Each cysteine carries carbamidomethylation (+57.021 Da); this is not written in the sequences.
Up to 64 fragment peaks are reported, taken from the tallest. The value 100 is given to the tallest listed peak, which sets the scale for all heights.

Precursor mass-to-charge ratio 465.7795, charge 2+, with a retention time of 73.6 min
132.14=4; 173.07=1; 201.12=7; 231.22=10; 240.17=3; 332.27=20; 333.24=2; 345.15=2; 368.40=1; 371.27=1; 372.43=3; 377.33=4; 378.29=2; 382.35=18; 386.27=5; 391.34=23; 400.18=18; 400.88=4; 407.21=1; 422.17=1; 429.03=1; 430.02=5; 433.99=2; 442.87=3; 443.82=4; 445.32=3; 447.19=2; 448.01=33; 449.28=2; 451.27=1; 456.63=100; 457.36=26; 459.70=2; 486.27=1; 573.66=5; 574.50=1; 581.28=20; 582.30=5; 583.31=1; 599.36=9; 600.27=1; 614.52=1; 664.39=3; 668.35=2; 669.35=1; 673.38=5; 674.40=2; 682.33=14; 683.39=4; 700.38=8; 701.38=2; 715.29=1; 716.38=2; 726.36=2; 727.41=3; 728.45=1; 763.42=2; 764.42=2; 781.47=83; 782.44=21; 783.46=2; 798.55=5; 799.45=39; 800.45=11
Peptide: EKLDITVL
Probability: 0.99
PTMs: none
Formula: C42H75N9O14
Calculated mass: 929.5433 Da
Precursor error: +1.2 ppm
Bonds covered: 5 of 7
Source protein: Protocadherin Fat 4 (FAT4, Q6V0I7)
Location: 2653-2660
Organism: Homo sapiens
Stretches of unproven order: E1-K2, L3-D4
Assignments: 456.63 is precursor-H2O^2+; 781.47 is b7-H2O; 799.45 is b7; 391.34 is b7-H2O^2+; 581.28 is b5-H2O; 332.27 is y3; 400.18 is b7^2+; 682.33 is b6-H2O; 800.45 is b7 M+1; 231.22 is y2; 599.36 is b5; 700.38 is b6; 673.38 is y6; 132.14 is y1; 445.32 is y4; 240.17 is b2-H2O; 701.38 is b6 M+1; 674.40 is y6 M+1; 600.27 is b5 M+1

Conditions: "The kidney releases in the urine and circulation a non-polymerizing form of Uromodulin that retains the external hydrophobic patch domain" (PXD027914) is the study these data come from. Sample: Homo sapiens. Experimental condition: method: Orbitrap Fusion Lumos, chymotrypsin digest, CID. The proteins were cleaved with chymotrypsin. Peptides were fragmented with CID. Low-resolution MS/MS; allow 0.5 m/z on fragment masses.